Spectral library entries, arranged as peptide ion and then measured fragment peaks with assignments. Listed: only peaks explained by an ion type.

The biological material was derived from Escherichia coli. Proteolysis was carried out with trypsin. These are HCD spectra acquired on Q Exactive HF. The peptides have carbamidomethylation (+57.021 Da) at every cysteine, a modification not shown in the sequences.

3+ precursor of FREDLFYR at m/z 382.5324
84.045 = 390 immonium E-H2O
86.097 = 9556 immonium L/I
102.056 = 349 immonium E
120.081 = 10000 immonium F
136.076 = 2341 immonium Y
158.093 = 798 y1-NH3+
175.119 = 2817 y1+
274.627 = 714 b4++
287.150 = 1035 b2-NH3+
304.178 = 349 b2+
321.156 = 508 y2-NH3+
338.183 = 4106 y2+
401.178 = 399 internal RED
485.252 = 2961 y3+
548.247 = 4434 b4+
661.333 = 740 b5+
Conf.: confident